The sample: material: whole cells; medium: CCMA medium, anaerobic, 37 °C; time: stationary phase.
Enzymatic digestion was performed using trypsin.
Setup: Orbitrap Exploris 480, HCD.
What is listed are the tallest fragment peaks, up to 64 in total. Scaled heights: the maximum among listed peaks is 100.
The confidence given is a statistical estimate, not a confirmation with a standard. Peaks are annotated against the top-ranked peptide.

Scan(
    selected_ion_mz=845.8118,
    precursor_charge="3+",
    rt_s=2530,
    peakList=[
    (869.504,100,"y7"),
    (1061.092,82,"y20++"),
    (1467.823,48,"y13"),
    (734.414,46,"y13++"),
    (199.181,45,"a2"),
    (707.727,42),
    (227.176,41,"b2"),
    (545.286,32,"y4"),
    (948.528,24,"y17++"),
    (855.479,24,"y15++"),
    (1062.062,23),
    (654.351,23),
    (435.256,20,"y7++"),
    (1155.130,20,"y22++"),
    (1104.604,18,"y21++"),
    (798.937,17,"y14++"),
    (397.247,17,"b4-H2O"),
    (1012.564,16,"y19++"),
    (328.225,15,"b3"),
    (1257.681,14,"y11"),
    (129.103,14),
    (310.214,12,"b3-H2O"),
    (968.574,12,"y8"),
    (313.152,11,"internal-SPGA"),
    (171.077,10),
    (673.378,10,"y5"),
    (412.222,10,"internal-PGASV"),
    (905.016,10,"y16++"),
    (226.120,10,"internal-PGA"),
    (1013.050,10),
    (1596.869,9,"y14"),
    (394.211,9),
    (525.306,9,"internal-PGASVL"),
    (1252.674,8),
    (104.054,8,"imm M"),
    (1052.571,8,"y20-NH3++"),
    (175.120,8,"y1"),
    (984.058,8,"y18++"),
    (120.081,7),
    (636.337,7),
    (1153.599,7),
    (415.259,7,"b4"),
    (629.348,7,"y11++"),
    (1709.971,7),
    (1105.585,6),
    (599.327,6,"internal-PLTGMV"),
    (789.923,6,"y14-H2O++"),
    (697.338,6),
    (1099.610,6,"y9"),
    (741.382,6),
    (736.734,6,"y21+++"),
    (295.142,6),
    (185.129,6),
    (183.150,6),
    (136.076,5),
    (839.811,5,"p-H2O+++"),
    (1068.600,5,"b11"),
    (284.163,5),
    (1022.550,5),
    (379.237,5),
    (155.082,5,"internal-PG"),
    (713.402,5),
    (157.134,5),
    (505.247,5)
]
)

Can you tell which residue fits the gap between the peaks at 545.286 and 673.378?
The gap equals 128.092 and corresponds to lysine (K), which has a residue mass of 128.095.

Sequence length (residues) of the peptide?
24 residues.

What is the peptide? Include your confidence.
1. LLTSPGASVLEPLTGMVPVKPWSR, near certain